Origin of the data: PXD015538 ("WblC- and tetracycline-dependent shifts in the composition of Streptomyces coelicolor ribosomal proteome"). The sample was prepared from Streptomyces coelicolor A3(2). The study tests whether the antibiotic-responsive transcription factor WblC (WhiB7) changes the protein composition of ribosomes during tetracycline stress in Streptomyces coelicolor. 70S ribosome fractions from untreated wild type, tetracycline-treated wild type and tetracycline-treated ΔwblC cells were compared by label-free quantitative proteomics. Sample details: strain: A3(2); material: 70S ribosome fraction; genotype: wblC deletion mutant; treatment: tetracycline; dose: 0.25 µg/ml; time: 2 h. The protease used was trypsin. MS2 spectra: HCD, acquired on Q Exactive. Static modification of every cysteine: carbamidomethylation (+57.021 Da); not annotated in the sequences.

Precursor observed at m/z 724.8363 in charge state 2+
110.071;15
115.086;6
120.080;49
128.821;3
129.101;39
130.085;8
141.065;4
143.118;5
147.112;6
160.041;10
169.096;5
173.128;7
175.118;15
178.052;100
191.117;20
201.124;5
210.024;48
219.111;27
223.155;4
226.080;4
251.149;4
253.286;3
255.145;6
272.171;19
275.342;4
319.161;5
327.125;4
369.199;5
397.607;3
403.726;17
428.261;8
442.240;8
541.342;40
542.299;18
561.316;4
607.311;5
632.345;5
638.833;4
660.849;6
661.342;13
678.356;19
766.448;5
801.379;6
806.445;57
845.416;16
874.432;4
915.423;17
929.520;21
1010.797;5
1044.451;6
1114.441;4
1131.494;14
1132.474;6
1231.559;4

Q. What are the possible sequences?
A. FAVSENSGDAAQPR
Match confidence: 0.99

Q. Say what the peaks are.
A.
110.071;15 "?"
115.086;6 "?"
120.080;49 "F immonium"
128.821;3 "?"
129.101;39 "?"
130.085;8 "?"
141.065;4 "?"
143.118;5 "?"
147.112;6 "?"
160.041;10 "?"
169.096;5 "?"
173.128;7 "?"
175.118;15 "y1"
178.052;100 "?"
191.117;20 "a2"
201.124;5 "?"
210.024;48 "?"
219.111;27 "b2"
223.155;4 "?"
226.080;4 "?"
251.149;4 "?"
253.286;3 "?"
255.145;6 "y2-NH3"
272.171;19 "y2"
275.342;4 "?"
319.161;5 "?"
327.125;4 "?"
369.199;5 "?"
397.607;3 "?"
403.726;17 "?"
428.261;8 "?"
442.240;8 "?"
541.342;40 "?"
542.299;18 "y5"
561.316;4 "?"
607.311;5 "?"
632.345;5 "?"
638.833;4 "?"
660.849;6 "?"
661.342;13 "?"
678.356;19 "?"
766.448;5 "?"
801.379;6 "y8"
806.445;57 "?"
845.416;16 "?"
874.432;4 "?"
915.423;17 "y9"
929.520;21 "?"
1010.797;5 "?"
1044.451;6 "?"
1114.441;4 "?"
1131.494;14 "y11"
1132.474;6 "?"
1231.559;4 "?"

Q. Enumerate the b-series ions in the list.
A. b2.

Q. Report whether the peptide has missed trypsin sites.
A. None present.

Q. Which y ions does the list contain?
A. y1, y2, y5, y8, y9 and y11.

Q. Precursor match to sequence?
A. A theoretical m/z of 724.8419 puts the error at -7.7 ppm.